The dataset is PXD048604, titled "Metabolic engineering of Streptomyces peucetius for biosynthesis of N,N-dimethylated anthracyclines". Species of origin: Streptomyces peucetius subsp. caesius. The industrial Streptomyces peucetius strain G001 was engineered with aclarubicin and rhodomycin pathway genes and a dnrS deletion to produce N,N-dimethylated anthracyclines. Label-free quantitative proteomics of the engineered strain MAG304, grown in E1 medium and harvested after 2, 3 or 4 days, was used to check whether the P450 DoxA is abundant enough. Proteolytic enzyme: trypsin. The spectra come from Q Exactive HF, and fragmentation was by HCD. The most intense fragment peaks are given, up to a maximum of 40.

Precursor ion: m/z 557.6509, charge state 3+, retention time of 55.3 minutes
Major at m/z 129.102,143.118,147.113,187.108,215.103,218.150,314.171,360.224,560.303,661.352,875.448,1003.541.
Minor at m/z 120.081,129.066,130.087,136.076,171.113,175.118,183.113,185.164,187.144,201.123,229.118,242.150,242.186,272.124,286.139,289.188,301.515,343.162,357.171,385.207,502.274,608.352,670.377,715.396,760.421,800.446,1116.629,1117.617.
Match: AGIDVVLKDVTAEAAAK - 99%
Molecular formula: C73H127N19O25
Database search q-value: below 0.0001
Stretches of unproven order: D4-V5, A12-E13
Peak annotations: b2 at 129.066 | y1-H2O at 129.102 | y1-NH3 at 130.087 | internal GI-CO at 143.118 | y1 at 147.113 | internal GI at 171.113 | internal DV-CO at 187.108 | y2-NH3 at 201.123 | internal DV at 215.103 | y2 at 218.150 | internal ID at 229.118 | b3 at 242.150 | internal LK at 242.186 | internal AEA at 272.124 | internal GID at 286.139 | y3 at 289.188 | internal DVV at 314.171 | internal AEAA at 343.162 | y4 at 360.224 | internal GIDV at 385.207 | y10²⁺ at 502.274 | y6 at 560.303 | y12²⁺ at 608.352 | y7 at 661.352 | y14²⁺ at 715.396 | y8 at 760.421 | y16²⁺ at 800.446 | y9 at 875.448 | y10 at 1003.541 | y11 at 1116.629